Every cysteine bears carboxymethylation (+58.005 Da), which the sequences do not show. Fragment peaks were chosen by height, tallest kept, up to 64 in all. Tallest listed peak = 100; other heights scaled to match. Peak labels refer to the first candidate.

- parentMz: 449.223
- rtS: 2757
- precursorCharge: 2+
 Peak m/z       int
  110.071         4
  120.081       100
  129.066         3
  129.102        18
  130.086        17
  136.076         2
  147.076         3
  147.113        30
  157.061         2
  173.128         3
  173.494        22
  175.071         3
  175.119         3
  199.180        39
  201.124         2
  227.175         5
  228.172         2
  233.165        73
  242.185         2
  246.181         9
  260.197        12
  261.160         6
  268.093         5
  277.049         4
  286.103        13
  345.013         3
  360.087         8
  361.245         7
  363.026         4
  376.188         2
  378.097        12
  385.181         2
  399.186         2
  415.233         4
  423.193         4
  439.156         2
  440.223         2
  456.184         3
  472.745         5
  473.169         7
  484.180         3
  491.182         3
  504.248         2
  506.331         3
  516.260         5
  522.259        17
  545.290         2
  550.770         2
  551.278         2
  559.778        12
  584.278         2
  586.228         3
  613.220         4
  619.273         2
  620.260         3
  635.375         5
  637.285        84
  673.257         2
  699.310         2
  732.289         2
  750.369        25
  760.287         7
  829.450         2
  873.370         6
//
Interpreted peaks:
* 147.113 = y1 +K
* 260.197 = y2 +L
* 361.245 = y3 +T
* 522.259 = y4 +C
* 637.285 = y5 +D
* 750.369 = y6 +I
* 261.160 = b2 +FI
* 376.188 = b3 +D
* 129.102 = y1-H2O
* 130.086 = y1-NH3
* 242.185 = y2-H2O
* 504.248 = y4-H2O
* 619.273 = y5-H2O
* 620.260 = y5-NH3
* 233.165 = a2
* 277.049 = internal DC
* 360.087 = internal DCT-H2O
* 378.097 = internal DCT
* 491.182 = internal IDCT
* 120.081 = imm(F)
First choice: FIDCTLK (0.99)
Modified residues: only the fixed ones
Theoretical neutral mass: 896.4314 Da
Explained intensity: 66%
Observed mass: 896.431 Da

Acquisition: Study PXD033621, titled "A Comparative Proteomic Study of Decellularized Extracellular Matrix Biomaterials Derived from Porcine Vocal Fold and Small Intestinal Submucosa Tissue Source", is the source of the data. This sample is of Sus scrofa origin. Sample conditions: material: vocal fold; treatment: decellularized. Digestion was done with trypsin. The mass spectrometer used for acquisition was Orbitrap Fusion.